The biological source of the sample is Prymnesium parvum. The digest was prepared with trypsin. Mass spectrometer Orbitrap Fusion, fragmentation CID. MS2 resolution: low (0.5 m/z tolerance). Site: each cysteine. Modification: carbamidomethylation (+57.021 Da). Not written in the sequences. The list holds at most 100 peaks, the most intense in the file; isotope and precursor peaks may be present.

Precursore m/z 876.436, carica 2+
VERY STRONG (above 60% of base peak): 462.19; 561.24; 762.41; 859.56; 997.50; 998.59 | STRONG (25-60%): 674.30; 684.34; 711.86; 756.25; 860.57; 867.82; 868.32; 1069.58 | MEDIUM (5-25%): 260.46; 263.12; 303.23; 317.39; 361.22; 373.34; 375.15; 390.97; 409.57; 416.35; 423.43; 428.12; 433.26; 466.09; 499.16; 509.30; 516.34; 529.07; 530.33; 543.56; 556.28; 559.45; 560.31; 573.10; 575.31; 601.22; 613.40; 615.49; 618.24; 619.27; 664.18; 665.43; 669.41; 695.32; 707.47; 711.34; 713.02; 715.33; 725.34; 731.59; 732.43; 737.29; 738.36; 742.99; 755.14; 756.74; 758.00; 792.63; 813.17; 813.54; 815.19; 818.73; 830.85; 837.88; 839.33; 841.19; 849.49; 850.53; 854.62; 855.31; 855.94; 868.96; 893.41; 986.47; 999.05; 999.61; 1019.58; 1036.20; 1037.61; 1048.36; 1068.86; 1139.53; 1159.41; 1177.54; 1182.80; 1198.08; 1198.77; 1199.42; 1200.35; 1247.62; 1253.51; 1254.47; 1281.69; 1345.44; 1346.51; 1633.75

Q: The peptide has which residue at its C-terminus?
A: Residue: arginine (R).

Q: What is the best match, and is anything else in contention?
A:
- LGCPAGGAAPPVETVEAR (0.99)

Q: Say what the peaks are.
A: 561.24 y11-H2O^2+, 997.50 y9, 868.32 precursor-NH3^2+, 867.82 precursor-H2O^2+, 684.34 b8, 499.16 b5, 737.29 b9-H2O, 1177.54 b13, 556.28 b6, 711.34 y15^2+, 575.31 y5, 428.12 b4, 1139.53 y11, 1253.51 y13, 375.15 y3, 303.23 a3

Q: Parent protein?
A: Protein-tyrosine sulfotransferase (AB1Y20_016606, A0AB34ID39), residues 946 to 963.

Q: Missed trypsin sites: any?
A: There are none.